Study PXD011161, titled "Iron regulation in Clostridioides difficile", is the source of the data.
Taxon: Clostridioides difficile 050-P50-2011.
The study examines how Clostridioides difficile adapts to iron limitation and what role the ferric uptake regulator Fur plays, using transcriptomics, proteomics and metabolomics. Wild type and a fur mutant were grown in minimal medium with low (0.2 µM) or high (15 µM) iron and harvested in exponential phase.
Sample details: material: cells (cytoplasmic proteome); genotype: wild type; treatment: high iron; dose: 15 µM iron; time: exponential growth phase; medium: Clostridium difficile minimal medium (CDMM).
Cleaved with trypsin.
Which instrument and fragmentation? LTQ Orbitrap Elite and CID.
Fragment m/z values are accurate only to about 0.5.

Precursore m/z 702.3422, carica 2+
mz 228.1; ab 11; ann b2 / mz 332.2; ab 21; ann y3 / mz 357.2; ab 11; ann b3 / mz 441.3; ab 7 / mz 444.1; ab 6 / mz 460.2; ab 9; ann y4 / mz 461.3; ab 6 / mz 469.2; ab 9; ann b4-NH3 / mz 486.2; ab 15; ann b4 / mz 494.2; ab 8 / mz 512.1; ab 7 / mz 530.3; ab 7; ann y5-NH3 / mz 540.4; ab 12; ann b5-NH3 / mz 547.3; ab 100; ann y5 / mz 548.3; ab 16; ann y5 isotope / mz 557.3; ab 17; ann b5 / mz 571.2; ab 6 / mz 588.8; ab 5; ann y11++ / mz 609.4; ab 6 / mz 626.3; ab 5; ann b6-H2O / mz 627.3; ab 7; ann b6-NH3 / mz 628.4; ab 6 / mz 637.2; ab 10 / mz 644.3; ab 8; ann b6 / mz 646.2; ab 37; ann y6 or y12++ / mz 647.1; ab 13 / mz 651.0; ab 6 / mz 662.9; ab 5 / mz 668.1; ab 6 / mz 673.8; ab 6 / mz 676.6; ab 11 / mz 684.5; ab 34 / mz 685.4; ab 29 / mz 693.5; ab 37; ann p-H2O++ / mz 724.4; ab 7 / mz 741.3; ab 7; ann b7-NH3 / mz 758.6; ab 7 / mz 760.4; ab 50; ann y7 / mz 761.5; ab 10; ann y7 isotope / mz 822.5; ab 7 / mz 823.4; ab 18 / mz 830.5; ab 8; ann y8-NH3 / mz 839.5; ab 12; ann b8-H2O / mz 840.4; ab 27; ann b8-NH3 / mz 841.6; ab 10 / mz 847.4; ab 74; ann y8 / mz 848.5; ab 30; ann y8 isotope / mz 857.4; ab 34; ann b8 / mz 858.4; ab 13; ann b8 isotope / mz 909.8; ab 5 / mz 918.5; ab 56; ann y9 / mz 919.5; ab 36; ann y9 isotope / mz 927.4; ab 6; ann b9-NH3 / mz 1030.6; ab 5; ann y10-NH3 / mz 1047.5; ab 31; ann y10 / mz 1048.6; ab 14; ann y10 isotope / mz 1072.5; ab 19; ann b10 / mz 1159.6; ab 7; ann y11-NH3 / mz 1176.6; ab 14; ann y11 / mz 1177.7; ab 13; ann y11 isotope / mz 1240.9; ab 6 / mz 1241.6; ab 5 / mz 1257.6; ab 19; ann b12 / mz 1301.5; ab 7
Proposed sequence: LNEEASNVSQGQK (confidence 99%)
Chemical formula: C56H94N18O24; Matched intensity: 77%; Order not fixed by the main ion series: L1-N2, N7-V8, G11-Q12